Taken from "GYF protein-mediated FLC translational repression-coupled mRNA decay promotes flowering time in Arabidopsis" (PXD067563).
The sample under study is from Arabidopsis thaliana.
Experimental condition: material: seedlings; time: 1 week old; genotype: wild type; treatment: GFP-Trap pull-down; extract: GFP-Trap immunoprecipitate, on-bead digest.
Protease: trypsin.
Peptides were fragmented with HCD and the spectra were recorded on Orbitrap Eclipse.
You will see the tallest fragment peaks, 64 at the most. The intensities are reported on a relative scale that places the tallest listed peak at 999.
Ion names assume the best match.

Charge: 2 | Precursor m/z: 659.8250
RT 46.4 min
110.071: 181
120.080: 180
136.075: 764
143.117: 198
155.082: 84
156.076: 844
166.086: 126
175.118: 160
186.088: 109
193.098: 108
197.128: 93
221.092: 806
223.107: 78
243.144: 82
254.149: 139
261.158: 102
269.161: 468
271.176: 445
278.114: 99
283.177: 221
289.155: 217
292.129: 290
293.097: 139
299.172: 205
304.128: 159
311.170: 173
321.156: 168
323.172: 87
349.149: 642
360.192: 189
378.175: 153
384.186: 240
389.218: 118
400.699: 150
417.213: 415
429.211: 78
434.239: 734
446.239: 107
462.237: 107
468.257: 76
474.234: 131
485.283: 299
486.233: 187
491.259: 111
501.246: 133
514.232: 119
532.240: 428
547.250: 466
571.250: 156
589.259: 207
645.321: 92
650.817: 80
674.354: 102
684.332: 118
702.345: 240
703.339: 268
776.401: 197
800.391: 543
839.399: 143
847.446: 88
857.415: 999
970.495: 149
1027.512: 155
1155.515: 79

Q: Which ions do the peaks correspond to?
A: y8 857.415; y1 156.076; b2 221.092; immonium Y 136.075; a5 434.239; b4 349.149; y7 800.391; y2 269.161; y4 547.250; int. PGVYD 532.240; int. PGVY 417.213; b3 292.129; y6 703.339; y3 384.186; int. GAGI 299.172; immonium H 110.071; int. GPGV 311.170; a4 321.156; y10 1027.512; y7++ 400.699; y9 970.495; y8-H2O 839.399; int. PGV 254.149; b6-H2O 501.246; int. GAG 186.088; a2 193.098; b5 462.237; int. PGVYDI 645.321; int. GP 155.082; p-H2O++ 650.817; y8++ 429.211

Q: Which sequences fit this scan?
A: YGAGIGPGVYDIH (0.99)